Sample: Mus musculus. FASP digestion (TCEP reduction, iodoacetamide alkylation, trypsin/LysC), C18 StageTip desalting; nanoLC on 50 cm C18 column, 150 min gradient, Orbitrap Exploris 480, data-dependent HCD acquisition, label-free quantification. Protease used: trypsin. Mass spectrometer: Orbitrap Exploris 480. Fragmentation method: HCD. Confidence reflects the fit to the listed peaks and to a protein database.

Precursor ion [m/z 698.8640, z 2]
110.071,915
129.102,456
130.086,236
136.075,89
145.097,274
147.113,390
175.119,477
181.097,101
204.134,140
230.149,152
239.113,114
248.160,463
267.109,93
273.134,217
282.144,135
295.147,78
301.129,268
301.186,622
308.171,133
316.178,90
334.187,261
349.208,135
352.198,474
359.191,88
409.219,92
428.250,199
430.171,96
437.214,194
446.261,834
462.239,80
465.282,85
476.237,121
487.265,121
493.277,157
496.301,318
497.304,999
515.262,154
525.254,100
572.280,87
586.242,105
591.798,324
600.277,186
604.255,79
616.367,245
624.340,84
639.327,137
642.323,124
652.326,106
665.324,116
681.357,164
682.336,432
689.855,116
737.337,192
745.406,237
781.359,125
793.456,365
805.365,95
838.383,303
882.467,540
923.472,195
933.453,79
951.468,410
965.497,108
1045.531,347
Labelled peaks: 147.11 -> y1 +K | 248.16 -> y2 +T | 349.21 -> y3 +T | 446.26 -> y4 +P | 616.37 -> y6 +GL | 745.41 -> y7 +E | 882.47 -> y8 +H | 1045.53 -> y9 +Y | 591.80 -> y10++ +H | 642.32 -> y11++ +T | 352.20 -> b3 +LTH | 515.26 -> b4 +Y | 652.33 -> b5 +H | 781.36 -> b6 +E | 838.38 -> b7 +G | 951.47 -> b8 +L | 476.24 -> b8++ | 129.10 -> y1-H2O | 130.09 -> y1-NH3 | 230.15 -> y2-H2O | 428.25 -> y4-H2O | 334.19 -> b3-H2O | 933.45 -> b8-H2O | 487.27 -> a4 | 923.47 -> a8 | 689.86 -> parent-H2O++ | 239.11 -> int. TH | 267.11 -> int. HE | 273.13 -> int. HY-CO | 301.13 -> int. HY | 430.17 -> int. YHE | 437.21 -> int. HEGL | 110.07 -> H immonium | 136.08 -> Y immonium
Hits: {"LTHYHEGLPTTK": "99%"}
Chemical formula: C63H97N17O19; Calculated monoisotopic mass: 1395.7147 Da; Bond coverage: 11 of 11; Order not shown by the fragments: none